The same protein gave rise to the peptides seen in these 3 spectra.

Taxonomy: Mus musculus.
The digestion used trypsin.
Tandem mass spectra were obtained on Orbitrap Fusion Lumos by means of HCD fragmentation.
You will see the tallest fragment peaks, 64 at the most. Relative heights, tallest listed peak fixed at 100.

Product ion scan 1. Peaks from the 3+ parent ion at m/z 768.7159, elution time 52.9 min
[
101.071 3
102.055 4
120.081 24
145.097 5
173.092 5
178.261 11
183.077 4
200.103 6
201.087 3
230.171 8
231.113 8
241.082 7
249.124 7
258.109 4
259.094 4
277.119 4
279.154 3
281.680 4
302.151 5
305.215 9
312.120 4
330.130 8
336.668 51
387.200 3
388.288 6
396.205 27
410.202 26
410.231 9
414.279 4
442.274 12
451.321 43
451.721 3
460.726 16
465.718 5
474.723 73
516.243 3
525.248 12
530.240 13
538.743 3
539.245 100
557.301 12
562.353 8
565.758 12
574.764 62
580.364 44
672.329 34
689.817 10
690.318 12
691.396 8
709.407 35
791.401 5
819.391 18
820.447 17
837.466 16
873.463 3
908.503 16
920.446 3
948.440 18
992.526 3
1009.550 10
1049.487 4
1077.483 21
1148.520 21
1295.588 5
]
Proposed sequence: [+304.2071]-HDDFEEAFTAQEEK[+304.2071] 99%
Ion assignments:
101.071  imm Q
102.055  imm E
120.081  imm F
145.097  int(TA-CO)
173.092  int(TA)
183.077  int(EA-H2O)
200.103  int(AQ)
201.087  int(EA)
231.113  int(FT-H2O)
241.082  int(EE-H2O)
249.124  int(FT)
258.109  int(QE)
259.094  int(EE)
277.119  int(FE)
279.154  b(2)²⁺
281.680  y(2)-H2O²⁺
305.215  tag ion
312.120  int(EEA-H2O)
330.130  int(EEA)
336.668  b(3)²⁺
410.202  b(4)²⁺
410.231  y(4)-H2O²⁺
414.279  a(1)
442.274  b(1)
451.321  y(1)
465.718  b(5)-H2O²⁺
474.723  b(5)²⁺
530.240  b(6)-H2O²⁺
539.245  b(6)²⁺
557.301  b(2)
562.353  y(2)-H2O
565.758  b(7)-H2O²⁺
574.764  b(7)²⁺
580.364  y(2)
672.329  b(3)
689.817  b(9)-H2O²⁺
690.318  b(9)-H2O²⁺ iso1
691.396  y(3)-H2O
709.407  y(3)
791.401  a(4)
819.391  b(4)
837.466  y(4)
908.503  y(5)
920.446  a(5)
948.440  b(5)
992.526  y(6)-NH3
1009.550  y(6)
1049.487  a(6)
1077.483  b(6)
1148.520  b(7)
1295.588  b(8)

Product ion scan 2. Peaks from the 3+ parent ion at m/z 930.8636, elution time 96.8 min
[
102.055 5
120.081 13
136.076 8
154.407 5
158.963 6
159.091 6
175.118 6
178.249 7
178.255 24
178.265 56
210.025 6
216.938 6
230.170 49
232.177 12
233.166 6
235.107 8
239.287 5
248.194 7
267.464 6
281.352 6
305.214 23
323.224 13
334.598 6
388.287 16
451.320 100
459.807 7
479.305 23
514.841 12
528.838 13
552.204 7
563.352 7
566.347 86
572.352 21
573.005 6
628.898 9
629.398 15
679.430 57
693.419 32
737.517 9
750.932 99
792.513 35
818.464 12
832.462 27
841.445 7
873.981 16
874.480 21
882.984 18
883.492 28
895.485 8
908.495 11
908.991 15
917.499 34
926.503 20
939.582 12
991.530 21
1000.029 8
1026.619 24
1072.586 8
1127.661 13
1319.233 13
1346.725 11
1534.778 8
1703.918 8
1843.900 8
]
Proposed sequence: [+304.2071]-K[+304.2071]GYVSLEDYTSFLIDK[+304.2071] 99%
Ion assignments:
102.055  imm E
120.081  imm F
136.076  imm Y
235.107  int(SF)
305.214  tag ion
451.320  y(1)
479.305  b(3)²⁺
528.838  b(4)²⁺
563.352  b(5)-H2O²⁺
566.347  y(2)
572.352  b(5)²⁺
628.898  b(6)²⁺
679.430  y(3)
693.419  b(7)²⁺
737.517  b(1)
750.932  b(8)²⁺
792.513  y(4)
832.462  b(9)²⁺
873.981  b(10)-H2O²⁺
874.480  b(10)-NH3²⁺
882.984  b(10)²⁺
883.492  b(10)²⁺ iso1
908.495  y(13)-H2O²⁺
908.991  y(13)-H2O²⁺ iso1
917.499  y(13)²⁺
926.503  b(11)²⁺
939.582  y(5)
991.530  b(12)-NH3²⁺
1000.029  b(12)²⁺
1026.619  y(6)
1127.661  y(7)

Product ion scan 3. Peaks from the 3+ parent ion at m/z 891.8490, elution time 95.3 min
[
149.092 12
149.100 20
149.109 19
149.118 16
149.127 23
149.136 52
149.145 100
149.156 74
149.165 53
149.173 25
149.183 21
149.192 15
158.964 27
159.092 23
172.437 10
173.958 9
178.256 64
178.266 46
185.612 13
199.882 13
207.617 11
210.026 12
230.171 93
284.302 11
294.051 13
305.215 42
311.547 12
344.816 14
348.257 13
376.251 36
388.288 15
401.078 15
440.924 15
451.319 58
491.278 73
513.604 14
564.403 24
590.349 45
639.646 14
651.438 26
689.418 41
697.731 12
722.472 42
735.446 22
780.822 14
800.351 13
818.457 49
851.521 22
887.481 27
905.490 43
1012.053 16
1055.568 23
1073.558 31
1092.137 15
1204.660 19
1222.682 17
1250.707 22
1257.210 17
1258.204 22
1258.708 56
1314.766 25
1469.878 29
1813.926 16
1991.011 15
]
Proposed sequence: [+304.2071]-ADVVESWIGEK[+304.2071]EASLK[+304.2071] 99%
Ion assignments:
159.092  imm W
305.215  tag ion
348.257  a(1)
376.251  b(1)
451.319  y(1)
491.278  b(2)
564.403  y(2)
590.349  b(3)
651.438  y(3)
689.418  b(4)
722.472  y(4)
735.446  y(8)²⁺
818.457  b(5)
851.521  y(5)
887.481  b(6)-H2O
905.490  b(6)
1012.053  b(13)²⁺
1055.568  b(14)²⁺
1073.558  b(7)-H2O
1092.137  y(14)²⁺
1204.660  b(8)
1469.878  y(8)

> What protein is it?
Spectrin alpha chain, erythrocytic 1 (Spta1, P08032).